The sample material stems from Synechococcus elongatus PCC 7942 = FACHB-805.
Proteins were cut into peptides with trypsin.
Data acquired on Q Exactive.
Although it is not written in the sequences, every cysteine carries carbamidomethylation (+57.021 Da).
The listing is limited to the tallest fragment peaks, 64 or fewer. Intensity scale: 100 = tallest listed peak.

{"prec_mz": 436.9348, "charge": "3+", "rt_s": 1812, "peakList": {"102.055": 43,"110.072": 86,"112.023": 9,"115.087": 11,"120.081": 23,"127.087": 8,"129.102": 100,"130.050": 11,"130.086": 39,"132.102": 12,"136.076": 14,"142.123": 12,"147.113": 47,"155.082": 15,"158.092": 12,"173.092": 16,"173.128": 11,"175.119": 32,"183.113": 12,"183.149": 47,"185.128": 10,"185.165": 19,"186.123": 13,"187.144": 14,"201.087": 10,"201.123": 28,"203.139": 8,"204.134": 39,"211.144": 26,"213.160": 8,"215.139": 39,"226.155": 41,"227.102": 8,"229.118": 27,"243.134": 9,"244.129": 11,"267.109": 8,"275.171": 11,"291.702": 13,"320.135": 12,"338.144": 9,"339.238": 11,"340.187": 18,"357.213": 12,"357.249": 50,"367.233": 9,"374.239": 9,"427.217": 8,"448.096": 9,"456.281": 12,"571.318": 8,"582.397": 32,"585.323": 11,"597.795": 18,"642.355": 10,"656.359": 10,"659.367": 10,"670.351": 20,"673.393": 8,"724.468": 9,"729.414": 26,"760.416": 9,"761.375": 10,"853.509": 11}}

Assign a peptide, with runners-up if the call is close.
  KDLVEAAPKPIK (firm)

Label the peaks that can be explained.
102.06 imm E
129.10 y1-H2O
130.09 y1-NH3
147.11 y1
227.10 b2-NH3
244.13 b2
291.70 y5^2
339.24 y3-H2O
340.19 b3-NH3
357.21 b3
357.25 y3
456.28 b4
582.40 y5
585.32 b5
656.36 b6
724.47 y7
853.51 y8

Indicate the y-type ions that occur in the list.
y1, y3, y5, y7 and y8.

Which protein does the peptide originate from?
Large ribosomal subunit protein bL12 (rplL, Q31QK6), residues 92 to 103.

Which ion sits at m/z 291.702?
That peak, m/z 291.702, is y5^2: the last 5 residues (PKPIK), charge 2+.

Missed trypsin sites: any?
n = 1; after K1.